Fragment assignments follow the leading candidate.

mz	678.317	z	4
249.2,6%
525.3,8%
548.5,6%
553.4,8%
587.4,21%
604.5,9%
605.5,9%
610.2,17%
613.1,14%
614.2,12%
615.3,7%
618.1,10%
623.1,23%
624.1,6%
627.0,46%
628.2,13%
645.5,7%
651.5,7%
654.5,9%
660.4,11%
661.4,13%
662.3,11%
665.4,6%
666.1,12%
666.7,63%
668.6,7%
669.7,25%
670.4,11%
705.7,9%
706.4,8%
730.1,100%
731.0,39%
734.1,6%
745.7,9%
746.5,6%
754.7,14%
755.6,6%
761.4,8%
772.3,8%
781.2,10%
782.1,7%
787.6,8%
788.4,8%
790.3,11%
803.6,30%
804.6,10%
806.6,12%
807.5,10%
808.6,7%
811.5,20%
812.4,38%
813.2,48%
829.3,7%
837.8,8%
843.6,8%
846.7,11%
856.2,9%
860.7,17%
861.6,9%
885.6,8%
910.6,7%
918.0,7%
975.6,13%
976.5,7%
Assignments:
| m/z | ion |
|---|---|
| 249.2 | a2 |
| 553.4 | b9++ |
| 587.4 | y9++ |
| 610.2 | y4-NH3 |
| 623.1 | y10++ |
| 627.0 | b10++ or y4 |
| 730.1 | y12++ |
| 734.1 | b12++ |
| 761.4 | b6 |
| 803.6 | y13++ |
| 812.4 | y20+++ |
| 860.7 | y14++ |
| 918.0 | y15++ |
| 975.6 | y16++ |
Best candidate: YLKDLQDDNFVDAVNDAFWHER (90%)
PTMs: none
Formula: C122H172N32O39
Explained intensity: 36%
Bond coverage: 8 of 21
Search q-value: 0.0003
Observed mass: 2709.239 Da
Residues the ladder does not order: Y1-L2, K3-Q6, V11-D12, V14-R22

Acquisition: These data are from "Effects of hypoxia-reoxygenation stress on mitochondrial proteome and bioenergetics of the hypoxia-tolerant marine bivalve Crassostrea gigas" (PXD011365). The sample was sourced from Magallana gigas. The sample: material: gill mitochondria; extract: phosphoprotein-enriched mitochondrial proteins. Proteolysis: trypsin. Precursors were fragmented using CID. Expect fragment mass errors of up to 0.5 m/z.